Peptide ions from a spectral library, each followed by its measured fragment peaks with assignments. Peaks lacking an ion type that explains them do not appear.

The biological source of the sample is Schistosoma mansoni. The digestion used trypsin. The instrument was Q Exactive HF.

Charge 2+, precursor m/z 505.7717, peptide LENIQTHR
84.045;133 imm E-H2O
86.097;1000 imm L/I
102.055;105 imm E
110.071;69 imm H
175.119;394 y1
215.138;572 a2
239.114;105 int(TH)
243.134;172 b2
312.178;102 y2
357.176;112 b3
413.224;217 y3
541.283;532 y4
751.379;152 y6-NH3
768.411;615 y6
Confidence in the match: firm, 99%

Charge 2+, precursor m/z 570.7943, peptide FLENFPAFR
86.097;1000 imm L/I
102.055;72 imm E
120.081;905 imm F
158.092;58 y1-NH3
175.119;530 y1
216.097;394 int(EN-CO)
233.164;515 a2
244.092;172 int(EN)
261.159;66 b2
473.251;125 y4-NH3
490.278;439 y4
637.345;147 y5
751.386;175 y6
880.430;616 y7
Confidence in the match: firm, 99%

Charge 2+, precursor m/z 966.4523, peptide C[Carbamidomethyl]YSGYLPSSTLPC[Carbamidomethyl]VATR
175.119;16 y1
347.203;18 y3
686.329;12 y6-NH3
703.353;199 y6
816.438;44 y7
917.490;35 y8
1004.516;55 y9
1091.552;43 y10
1170.583;37 y11-H2O
1188.601;1000 y11
1301.681;77 y12
Confidence in the match: firm, 99%

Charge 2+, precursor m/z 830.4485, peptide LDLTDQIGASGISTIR
175.118;61 y1
197.128;18 int(LT-H2O)
201.123;33 a2
215.138;33 int(LT)
229.117;89 b2
242.149;17 int(QI)
244.092;35 int(DQ)
288.202;19 y2
312.154;39 int(DLT-H2O)
330.165;36 int(DLT)
342.201;31 b3
345.140;42 int(TDQ)
357.176;23 int(DQI)
389.249;16 y3
425.238;35 b4-H2O
443.249;28 b4
445.192;18 int(DLTD)
458.224;36 int(LTDQ)
476.281;55 y4
540.267;15 b5-H2O
558.277;18 b5
646.386;71 y6
668.325;27 b6-H2O
686.334;36 b6
733.418;163 y7
799.416;10 b7
804.454;98 y8
843.467;31 y9-H2O
844.456;12 y9-NH3
861.476;1000 y9
956.547;11 y10-H2O
974.560;354 y10
1085.590;98 y11-NH3
1102.620;168 y11
1200.623;12 y12-NH3
1217.644;201 y12
1318.692;128 y13
Confidence in the match: firm, 99%